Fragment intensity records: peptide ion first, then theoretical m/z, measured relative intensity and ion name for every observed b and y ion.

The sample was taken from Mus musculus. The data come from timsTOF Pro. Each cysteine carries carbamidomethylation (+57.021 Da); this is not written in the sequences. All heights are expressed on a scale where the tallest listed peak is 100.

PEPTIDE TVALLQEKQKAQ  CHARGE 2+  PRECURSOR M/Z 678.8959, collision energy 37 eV
1085.631/54[y9] 1011.583/25[b9] 972.547/50[y8] 859.463/72[y7]
755.430/42[b7] 731.405/56[y6] 626.387/38[b6] 602.362/42[y5]
498.329/21[b5] 474.267/27[y4] 385.245/100[b4] 346.208/46[y3]

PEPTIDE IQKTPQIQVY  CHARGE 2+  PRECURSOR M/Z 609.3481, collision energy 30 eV
1104.605/16[y9] 1036.615/26[b9] 976.546/84[y8] 937.547/83[b8]
848.451/29[y7] 809.488/78[b7] 747.404/69[y6] 696.404/100[b6]
650.351/25[y5] 568.345/37[b5] 522.292/14[y4] 471.293/81[b4]
409.208/22[y3] 370.245/39[b3]

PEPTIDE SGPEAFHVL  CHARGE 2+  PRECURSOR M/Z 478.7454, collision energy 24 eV
869.452/30[y8] 825.389/25[b8] 812.430/82[y7] 726.321/36[b7]
715.377/39[y6] 589.262/24[b6] 586.335/100[y5] 515.298/52[y4]
442.193/24[b5] 371.156/38[b4] 368.229/70[y3]

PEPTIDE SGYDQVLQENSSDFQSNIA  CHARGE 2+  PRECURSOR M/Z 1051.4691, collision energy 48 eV
1082.475/23[y10] 1020.463/39[b9] 968.432/38[y9] 891.421/36[b8]
881.400/36[y8] 794.368/34[y7] 763.362/92[b7] 650.278/100[b6]
551.210/64[b5] 532.273/30[y5] 423.151/49[b4] 404.214/55[y4]
317.182/55[y3] 308.124/50[b3]

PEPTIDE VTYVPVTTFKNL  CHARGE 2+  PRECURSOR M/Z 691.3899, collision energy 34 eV
1018.593/18[y9] 919.525/47[y8] 861.472/59[b8] 723.404/59[y6]
659.376/29[b6] 560.308/84[b5] 521.308/81[y4] 463.255/13[b4]
374.240/100[y3] 364.187/72[b3]

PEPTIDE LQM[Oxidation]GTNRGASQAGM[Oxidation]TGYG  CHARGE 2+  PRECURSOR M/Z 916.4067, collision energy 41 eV
1032.489/49[b10] 945.457/10[b9] 887.356/85[y9] 817.398/50[b7]
800.324/97[y8] 672.266/30[y7] 601.229/95[y6] 547.254/73[b5]
446.207/65[b4] 397.172/100[y4] 296.124/64[y3]

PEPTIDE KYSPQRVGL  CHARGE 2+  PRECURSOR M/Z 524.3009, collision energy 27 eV
919.500/40[y8] 859.478/14[b7] 760.410/12[b6] 756.436/100[y7]
669.404/65[y6] 604.309/5[b5] 572.352/8[y5] 444.293/14[y4]
379.198/25[b3]

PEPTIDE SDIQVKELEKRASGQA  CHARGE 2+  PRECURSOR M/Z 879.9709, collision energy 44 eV
1088.569/28[y10] 1042.542/51[b9] 959.527/48[y9] 913.499/47[b8]
846.443/86[y8] 800.415/70[b7] 717.400/62[y7] 671.372/29[b6]
589.305/66[y6] 543.277/24[b5] 444.209/100[b4] 316.150/44[b3]